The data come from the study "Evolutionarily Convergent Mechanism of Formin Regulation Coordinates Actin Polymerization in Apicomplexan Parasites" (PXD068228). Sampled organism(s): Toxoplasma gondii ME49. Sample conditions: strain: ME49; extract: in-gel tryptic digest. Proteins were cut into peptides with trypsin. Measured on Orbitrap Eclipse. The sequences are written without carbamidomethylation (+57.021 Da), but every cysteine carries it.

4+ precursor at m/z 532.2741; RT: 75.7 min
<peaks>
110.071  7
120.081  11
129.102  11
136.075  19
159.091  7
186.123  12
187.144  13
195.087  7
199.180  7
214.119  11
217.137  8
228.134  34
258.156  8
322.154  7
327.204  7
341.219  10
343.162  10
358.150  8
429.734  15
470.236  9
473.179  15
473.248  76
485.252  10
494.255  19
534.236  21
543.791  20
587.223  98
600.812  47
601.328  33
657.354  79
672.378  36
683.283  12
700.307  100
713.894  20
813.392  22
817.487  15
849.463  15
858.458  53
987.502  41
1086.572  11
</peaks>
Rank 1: HGYDNLLLNVEWAKPSNR [99%]
Modifications: none; Chemical formula: C95H144N28O28; Error: -1.5 ppm; Matched intensity: 84%; Bonds covered: 12 of 17; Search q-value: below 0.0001; Protein: Eukaryotic translation initiation factor 3 subunit G (TGME49_294670, A0A125YLN3); Location: 258-275; Organism: Toxoplasma gondii; Measured neutral mass: 2125.067 Da; Stretches of unproven order: H1-G2, A13-K14, P15-R18
Assigned peaks: 110.071 imm H, 136.075 imm Y, 159.091 imm W, 186.123 int. NV-CO, 195.087 b2, 214.119 int. NV, 228.134 int. NL, 327.204 int. LNV, 341.219 int. NLL, 343.162 int. DNL, 358.150 b3, 429.734 y7++, 473.179 b4, 473.248 y4, 485.252 y8-H2O++, 494.255 y8++, 543.791 y9++, 587.223 b5, 600.812 y10++, 657.354 y11++, 672.378 y6, 683.283 b6-NH3, 700.307 b6, 713.894 y12++, 813.392 b7, 858.458 y7, 987.502 y8, 1086.572 y9